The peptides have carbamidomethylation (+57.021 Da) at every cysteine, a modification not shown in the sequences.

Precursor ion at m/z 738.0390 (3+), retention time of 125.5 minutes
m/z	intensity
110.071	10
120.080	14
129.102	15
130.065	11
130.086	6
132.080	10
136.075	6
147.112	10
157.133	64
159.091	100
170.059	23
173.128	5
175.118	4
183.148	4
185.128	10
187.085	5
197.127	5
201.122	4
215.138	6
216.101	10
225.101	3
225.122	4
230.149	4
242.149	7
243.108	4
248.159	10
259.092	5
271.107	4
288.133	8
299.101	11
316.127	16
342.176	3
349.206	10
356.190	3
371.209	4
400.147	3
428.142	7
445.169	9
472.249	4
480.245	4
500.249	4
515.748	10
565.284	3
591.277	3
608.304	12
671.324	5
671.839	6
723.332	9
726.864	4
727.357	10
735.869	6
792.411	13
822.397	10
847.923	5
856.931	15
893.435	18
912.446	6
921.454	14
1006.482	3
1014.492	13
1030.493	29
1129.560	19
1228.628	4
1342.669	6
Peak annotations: [(147.112, "y1 +K"), (248.159, "y2 +T"), (349.206, "y3 +T"), (480.245, "y4 +M"), (608.304, "y5 +Q"), (723.332, "y6 +D"), (822.397, "y7 +V"), (893.435, "y8 +A"), (1030.493, "y9 +H"), (515.748, "y9^2+"), (1129.560, "y10 +V"), (565.284, "y10^2+"), (1228.628, "y11 +V"), (1342.669, "y12 +N"), (671.839, "y12^2+"), (735.869, "y13^2+ +Q"), (792.411, "y14^2+ +L"), (856.931, "y15^2+ +E"), (921.454, "y16^2+ +E"), (1014.492, "y17^2+ +W"), (185.128, "b2 +AI"), (371.209, "b3 +W"), (500.249, "b4 +E"), (129.102, "y1-18"), (130.086, "y1-17"), (230.149, "y2-18"), (591.277, "y5-17"), (726.864, "y13-18^2+"), (727.357, "y13-17^2+"), (847.923, "y15-18^2+"), (912.446, "y16-18^2+"), (157.133, "a2"), (472.249, "a4"), (242.149, "int. LQ"), (243.108, "int. QN"), (259.092, "int. EE"), (288.133, "int. WE-28"), (316.127, "int. WE"), (342.176, "int. QNV"), (356.190, "int. LQN"), (445.169, "int. WEE"), (110.071, "imm. H"), (159.091, "imm. W")]
Assignment: AIWEELQNVVHAVDQMTTK
Estimated confidence: 99%
Elemental formula: C97H154N26O31S
Share of listed intensity explained: 78%
Bond coverage: 17 of 18
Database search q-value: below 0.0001
Precursor neutral mass: 2211.095 Da
Order not shown by the fragments: A1-I2

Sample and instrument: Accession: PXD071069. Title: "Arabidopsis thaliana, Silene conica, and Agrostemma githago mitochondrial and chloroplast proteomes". Sample details: organism: Arabidopsis thaliana; strain: Col-0; material: purified chloroplasts from rosette leaves; time: about 9 weeks after sowing; medium: potting mix, short day (10 h light); extract: PreOmics iST lysis, S-trap tryptic digest. For digestion, trypsin was used. MS/MS on Q Exactive HF, fragmentation by HCD.